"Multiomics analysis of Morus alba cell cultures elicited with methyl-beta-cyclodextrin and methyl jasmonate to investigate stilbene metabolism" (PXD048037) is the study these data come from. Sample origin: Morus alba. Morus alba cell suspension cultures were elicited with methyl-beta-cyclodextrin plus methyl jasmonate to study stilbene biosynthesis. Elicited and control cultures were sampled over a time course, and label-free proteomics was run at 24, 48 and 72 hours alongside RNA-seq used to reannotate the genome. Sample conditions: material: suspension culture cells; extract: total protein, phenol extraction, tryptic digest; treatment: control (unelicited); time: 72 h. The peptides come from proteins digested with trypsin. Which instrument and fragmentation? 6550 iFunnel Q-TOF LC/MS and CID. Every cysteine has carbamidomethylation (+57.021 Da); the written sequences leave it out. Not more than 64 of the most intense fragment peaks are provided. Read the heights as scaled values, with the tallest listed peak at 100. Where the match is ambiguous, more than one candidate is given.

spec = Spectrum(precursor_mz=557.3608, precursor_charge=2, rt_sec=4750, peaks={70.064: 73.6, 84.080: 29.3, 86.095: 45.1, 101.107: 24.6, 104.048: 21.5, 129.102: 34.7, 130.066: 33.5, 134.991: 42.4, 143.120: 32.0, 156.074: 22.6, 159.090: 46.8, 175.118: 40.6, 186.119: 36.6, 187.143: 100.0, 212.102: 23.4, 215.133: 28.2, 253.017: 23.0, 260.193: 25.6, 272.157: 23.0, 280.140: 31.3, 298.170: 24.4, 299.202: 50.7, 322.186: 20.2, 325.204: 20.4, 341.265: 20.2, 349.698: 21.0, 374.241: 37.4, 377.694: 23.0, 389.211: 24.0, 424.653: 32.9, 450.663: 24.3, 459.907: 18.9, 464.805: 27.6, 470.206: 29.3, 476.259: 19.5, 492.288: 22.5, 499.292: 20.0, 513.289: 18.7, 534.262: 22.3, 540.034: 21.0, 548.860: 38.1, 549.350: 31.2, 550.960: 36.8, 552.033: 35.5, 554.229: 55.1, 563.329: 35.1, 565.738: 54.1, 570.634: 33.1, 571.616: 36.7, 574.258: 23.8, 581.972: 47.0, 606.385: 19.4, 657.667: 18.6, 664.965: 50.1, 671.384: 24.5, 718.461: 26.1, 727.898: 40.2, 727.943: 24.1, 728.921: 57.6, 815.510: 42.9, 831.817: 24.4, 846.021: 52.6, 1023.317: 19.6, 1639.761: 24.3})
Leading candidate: KGLPILGIFR [0.99]
PTMs: none | Elemental formula: C54H92N14O11 | Share of listed intensity explained: 19% | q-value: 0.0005 | From protein: acetyl-CoA C-acyltransferase (L484_017921, W9RJR4) | Precursor neutral mass: 1112.707 Da | Order not fixed by the main ion series: K1-G2, G7-I8
Peak identities: imm(P) at 70.064; b3 at 299.202; imm(L/I) at 86.095; y7 at 815.510; y1 at 175.118; imm(K-NH3) at 84.080; y8(2+) at 464.805; y6 at 718.461; a1 at 101.107; y4 at 492.288; y2 at 322.186